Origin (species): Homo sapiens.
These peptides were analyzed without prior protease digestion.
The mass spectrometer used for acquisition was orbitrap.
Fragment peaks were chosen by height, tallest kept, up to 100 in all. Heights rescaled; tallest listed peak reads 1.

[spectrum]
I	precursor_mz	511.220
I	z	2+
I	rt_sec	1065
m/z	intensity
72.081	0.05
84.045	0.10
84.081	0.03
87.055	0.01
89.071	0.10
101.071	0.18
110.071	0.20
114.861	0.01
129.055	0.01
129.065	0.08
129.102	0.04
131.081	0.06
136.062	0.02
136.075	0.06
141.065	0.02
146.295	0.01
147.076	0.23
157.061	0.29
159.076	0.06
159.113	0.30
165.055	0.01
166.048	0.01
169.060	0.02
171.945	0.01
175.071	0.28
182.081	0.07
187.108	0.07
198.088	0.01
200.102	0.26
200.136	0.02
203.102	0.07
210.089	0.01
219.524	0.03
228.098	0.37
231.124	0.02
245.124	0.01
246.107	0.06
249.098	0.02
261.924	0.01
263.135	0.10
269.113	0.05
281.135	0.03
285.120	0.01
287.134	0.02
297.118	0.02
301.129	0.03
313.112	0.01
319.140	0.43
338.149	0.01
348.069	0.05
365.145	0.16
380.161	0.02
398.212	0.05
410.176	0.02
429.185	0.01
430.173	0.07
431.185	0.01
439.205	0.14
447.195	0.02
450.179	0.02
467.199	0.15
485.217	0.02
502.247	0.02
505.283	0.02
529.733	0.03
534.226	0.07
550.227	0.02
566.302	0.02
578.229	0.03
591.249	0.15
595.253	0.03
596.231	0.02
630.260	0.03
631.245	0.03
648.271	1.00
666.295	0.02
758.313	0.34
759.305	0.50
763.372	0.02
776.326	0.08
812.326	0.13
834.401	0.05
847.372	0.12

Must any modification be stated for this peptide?
No, none to report.

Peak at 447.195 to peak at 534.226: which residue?
The spacing of 87.031 matches serine (S), whose residue mass is 87.032.

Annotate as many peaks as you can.
182.081	y1
319.140	y2
447.195	y3
534.226	y4
591.249	y5
648.271	y6
776.326	y7
847.372	y8
175.071	b2
246.107	b3
431.185	b5
301.129	y2-H2O
429.185	y3-H2O
430.173	y3-NH3
630.260	y6-H2O
631.245	y6-NH3
758.313	y7-H2O
759.305	y7-NH3
380.161	y7-NH3^2
157.061	b2-H2O
228.098	b3-H2O
147.076	a2
131.081	int(SA-CO)
141.065	int(SA-H2O)
159.076	int(SA)
200.102	int(AQ)
287.134	int(SAQ)
410.176	int(GSQH)
84.045	imm Q-NH3
101.071	imm Q
110.071	imm H
136.075	imm Y

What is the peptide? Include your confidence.
SSAQGGSQHY
Confidence in the match: 99%
Lower-ranked matches: none close

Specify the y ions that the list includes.
y1, y2, y3, y4, y5, y6, y7 and y8.

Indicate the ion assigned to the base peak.
The signal at m/z 648.271 corresponds to y6, namely the last 6 residues (GGSQHY), charge 1+.